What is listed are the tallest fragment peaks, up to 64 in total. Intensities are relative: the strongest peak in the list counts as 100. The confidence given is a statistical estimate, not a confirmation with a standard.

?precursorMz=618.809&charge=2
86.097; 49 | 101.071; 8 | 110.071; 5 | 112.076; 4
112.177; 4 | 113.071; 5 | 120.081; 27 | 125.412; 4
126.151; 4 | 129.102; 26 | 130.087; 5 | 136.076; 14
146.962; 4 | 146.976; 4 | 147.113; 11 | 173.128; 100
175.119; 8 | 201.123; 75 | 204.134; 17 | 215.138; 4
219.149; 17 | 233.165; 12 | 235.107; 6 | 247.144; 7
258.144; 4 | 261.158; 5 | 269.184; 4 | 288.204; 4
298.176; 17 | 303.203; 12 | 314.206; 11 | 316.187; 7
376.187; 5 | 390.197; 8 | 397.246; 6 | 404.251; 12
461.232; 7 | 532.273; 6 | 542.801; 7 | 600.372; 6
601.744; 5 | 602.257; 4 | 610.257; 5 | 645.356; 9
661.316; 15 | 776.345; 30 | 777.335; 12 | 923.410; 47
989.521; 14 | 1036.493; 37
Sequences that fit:
1. TVIFDEAANEK [confident]
Modifications: none | Elemental formula: C54H85N13O20 | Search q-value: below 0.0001 | Species: Bacillus atrophaeus | Precursor neutral mass: 1235.603 Da
Ion assignments: imm. L/I 86.097; imm. F 120.081; y(1)-H2O 129.102; y(1)-NH3 130.087; y(1) 147.113; a(2) 173.128; b(2) 201.123; IF-CO internal 233.165; y(2)-H2O 258.144; IF internal 261.158; b(3) 314.206; IFD internal 376.187; y(3) 390.197; y(4) 461.232; y(5) 532.273; y(6) 661.316; y(7) 776.345; y(8) 923.410; y(9) 1036.493

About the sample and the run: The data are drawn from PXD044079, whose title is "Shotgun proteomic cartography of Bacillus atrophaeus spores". The sample was taken from Bacillus atrophaeus ATCC 9372. The sample: strain: ATCC 9372; material: spores; extract: SDS-PAGE single band, trypsin digest. Protease used: trypsin. What were the spectra measured on? Q Exactive HF.